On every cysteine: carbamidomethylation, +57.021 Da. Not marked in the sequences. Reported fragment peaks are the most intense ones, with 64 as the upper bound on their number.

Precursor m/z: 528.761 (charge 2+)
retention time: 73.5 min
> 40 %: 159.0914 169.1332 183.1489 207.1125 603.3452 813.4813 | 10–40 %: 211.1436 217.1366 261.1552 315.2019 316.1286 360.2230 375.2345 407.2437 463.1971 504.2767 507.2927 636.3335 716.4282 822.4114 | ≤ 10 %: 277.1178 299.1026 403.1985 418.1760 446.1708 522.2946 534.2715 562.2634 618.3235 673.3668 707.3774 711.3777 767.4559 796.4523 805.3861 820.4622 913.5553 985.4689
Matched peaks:
261.1552,y2 +NK
360.2230,y3 +V
507.2927,y4 +F
636.3335,y5 +E
822.4114,y6 +W
985.4689,y7 +Y
618.3235,y5-H2O
805.3861,y6-NH3
403.1985,y6-NH3^2+
207.1125,a2
463.1971,internal WEF
562.2634,internal WEFV
159.0914,immonium W
Proposed peptide: AYWEFVNK (prob. 99%)
Modifications: none; Calculated mass: 1055.5076 Da; Intensity explained: 39%; Bonds covered: 6 of 7; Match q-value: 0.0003; Residues the ladder does not order: N7-K8
Further peaks fit a co-eluting peptide: LMPIVETVR, 2+, precursor 529.31. Ions: y3 375.2345, y4 504.2767, y5 603.3452, y6 716.4282, y7 813.4813

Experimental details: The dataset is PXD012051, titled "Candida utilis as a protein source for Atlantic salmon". The sample analysed here came from Salmo salar. Conditions of this sample: material: blood plasma. Enzyme used for proteolysis: trypsin. Measured on Q Exactive.